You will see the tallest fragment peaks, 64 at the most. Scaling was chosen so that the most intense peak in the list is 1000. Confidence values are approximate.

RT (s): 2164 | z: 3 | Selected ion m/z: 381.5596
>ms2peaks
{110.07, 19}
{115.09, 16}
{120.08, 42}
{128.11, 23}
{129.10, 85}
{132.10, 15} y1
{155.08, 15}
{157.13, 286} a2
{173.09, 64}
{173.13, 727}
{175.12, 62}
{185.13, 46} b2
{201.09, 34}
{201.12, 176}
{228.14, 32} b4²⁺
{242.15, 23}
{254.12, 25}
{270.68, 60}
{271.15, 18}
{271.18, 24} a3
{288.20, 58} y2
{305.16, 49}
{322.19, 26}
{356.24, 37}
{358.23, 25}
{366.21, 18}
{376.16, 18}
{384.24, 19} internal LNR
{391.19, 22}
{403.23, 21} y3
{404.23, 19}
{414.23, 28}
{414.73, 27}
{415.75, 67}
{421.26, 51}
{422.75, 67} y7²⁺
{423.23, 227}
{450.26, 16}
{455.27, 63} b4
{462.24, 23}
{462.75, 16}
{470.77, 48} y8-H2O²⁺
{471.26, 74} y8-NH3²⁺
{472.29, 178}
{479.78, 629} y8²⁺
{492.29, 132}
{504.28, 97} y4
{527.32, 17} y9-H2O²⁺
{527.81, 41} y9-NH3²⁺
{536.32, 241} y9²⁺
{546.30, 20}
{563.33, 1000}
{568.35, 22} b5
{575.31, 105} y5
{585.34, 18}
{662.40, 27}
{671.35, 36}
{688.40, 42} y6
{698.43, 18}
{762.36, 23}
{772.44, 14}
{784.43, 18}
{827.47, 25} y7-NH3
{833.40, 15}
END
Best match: ALNRIATDRL
Chance of being right: 99%
Order not fixed by the main ion series: none

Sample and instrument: Species in the dataset: Escherichia coli and Homo sapiens. Sample details: strain: A549; material: cells. Measurement was carried out with no protease digestion. These are HCD spectra acquired on Orbitrap Exploris 480.